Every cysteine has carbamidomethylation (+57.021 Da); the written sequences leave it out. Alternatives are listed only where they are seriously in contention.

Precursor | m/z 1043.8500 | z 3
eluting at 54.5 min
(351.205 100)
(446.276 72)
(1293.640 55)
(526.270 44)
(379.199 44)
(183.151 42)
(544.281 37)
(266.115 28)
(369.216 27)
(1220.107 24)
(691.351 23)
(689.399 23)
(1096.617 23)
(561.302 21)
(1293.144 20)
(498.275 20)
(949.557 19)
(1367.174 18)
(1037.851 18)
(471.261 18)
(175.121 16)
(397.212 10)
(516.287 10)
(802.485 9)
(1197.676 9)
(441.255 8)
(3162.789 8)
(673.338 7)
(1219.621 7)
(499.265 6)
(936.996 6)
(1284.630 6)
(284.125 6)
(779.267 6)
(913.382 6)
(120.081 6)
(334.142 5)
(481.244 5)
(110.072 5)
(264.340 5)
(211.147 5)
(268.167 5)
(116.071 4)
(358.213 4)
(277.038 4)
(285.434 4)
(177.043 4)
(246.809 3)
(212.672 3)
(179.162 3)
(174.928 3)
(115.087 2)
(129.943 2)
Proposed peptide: EGPIFFGDEQ(+0.98)HGFVFSHTFFIKDSLAR
Confidence: good
Molecular formula: C148H205N35O41
Mass error: +8.0 ppm
Matched intensity: 71%
Bonds covered: 12 of 26
Protein: Folliculin (FLCN, Q8NFG4)
Peak annotations: y4 (446.276), y22²⁺ (1293.640), b5-H2O (526.270), b4-H2O (379.199), int(PI-CO) (183.151), b5 (544.281), b3-H2O (266.115), a4 (369.216), y21²⁺ (1220.107), b6 (691.351), y6 (689.399), y9 (1096.617), y5 (561.302), y8 (949.557), y23²⁺ (1367.174), parent-H2O³⁺ (1037.851), y1 (175.121), b4 (397.212), a5 (516.287), y7 (802.485), y10 (1197.676), b6-H2O (673.338), y22-H2O²⁺ (1284.630), b3 (284.125), immonium F (120.081), immonium H (110.072), int(PI) (211.147), int(GPI) (268.167), int(PIF) (358.213)

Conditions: Biological source: Homo sapiens. Peptides were generated by digestion with trypsin. Fragmentation mode: HCD.